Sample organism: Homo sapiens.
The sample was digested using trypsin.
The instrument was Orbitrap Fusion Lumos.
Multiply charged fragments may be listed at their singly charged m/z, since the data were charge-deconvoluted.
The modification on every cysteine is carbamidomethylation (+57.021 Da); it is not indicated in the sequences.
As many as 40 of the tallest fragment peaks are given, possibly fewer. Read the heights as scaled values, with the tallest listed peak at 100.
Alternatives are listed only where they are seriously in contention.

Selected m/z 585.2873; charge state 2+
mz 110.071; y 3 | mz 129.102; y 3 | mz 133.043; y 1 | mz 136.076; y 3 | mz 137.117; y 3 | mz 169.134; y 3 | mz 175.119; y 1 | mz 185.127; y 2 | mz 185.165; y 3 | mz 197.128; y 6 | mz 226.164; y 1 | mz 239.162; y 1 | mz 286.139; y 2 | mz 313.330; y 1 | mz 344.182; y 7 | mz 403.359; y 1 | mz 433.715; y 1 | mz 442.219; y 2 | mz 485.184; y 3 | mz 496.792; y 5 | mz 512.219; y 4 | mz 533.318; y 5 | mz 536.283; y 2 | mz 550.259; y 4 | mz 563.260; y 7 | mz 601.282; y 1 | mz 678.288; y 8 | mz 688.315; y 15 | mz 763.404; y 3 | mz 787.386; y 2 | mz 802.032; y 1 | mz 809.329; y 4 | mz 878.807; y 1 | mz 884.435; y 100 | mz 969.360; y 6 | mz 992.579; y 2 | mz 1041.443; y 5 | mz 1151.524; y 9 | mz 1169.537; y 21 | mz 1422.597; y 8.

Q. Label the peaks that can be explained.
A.
mz,ion
185.13,y1 +R[+10.0083]
601.28,y5
688.32,y6 +S
787.39,y7 +V
884.44,y8 +P
286.14,b3 +DGI
433.72,y8-H2O 2+
169.13,int PV-CO
197.13,int PV

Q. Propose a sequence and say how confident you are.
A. DGIPVSSEAER[+10.0083] (confidence 99%)

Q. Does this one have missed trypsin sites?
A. None were missed.

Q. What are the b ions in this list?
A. b3.